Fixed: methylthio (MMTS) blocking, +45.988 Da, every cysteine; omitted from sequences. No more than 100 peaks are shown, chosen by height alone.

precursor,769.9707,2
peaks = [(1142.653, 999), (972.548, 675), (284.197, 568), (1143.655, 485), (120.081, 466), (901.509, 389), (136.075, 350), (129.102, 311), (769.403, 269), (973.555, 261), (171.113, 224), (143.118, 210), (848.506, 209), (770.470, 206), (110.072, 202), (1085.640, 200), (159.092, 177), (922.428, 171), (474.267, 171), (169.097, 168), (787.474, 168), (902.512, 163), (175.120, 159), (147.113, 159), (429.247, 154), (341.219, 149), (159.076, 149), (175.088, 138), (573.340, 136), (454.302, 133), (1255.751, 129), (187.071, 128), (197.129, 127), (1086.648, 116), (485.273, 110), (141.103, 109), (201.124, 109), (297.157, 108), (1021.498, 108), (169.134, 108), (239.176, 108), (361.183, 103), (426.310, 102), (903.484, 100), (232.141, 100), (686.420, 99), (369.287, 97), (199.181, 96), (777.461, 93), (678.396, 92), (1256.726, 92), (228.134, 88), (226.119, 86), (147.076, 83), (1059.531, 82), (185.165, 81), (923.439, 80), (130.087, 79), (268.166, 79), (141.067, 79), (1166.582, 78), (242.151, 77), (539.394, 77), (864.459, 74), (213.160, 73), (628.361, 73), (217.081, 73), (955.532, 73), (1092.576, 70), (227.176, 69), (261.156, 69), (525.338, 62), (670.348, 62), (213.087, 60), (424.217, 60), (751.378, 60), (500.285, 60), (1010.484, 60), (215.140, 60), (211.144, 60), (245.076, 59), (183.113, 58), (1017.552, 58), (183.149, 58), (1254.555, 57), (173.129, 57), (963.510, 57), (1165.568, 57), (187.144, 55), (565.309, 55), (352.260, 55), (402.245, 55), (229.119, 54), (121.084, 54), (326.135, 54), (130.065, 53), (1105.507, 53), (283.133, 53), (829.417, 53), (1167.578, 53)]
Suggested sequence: LGLLGLANTLVIEGR, confident
Mods: none
Formula: C69H123N19O20
Error: +5.0 ppm
Explained intensity: 43%
Backbone bonds with an ion: 13 of 14
Measured neutral mass: 1537.927 Da
Stretches of unproven order: L1-G2
Assigned peaks: 175.120: y1 | 232.141: y2 | 361.183: y3 | 474.267: y4 | 573.340: y5 | 686.420: y6 | 787.474: y7 | 901.509: y8 | 972.548: y9 | 1085.640: y10 | 1142.653: y11 | 1255.751: y12 | 171.113: b2 | 284.197: b3 | 454.302: b5 | 955.532: y9-NH3 | 143.118: a2 | 426.310: a5 | 242.151: internal GLA | 341.219: internal GLLG | 902.512: y8 isotope | 973.555: y9 isotope | 1086.648: y10 isotope | 1143.655: y11 isotope

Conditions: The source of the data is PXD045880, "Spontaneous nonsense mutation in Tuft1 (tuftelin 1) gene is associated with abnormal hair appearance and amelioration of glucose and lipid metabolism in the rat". Taxon: Rattus norvegicus. Sample conditions: strain: BXH6 recombinant inbred; material: liver; genotype: wild type. Cleaved with trypsin. Fragmentation: HCD; instrument: Orbitrap Exploris 480.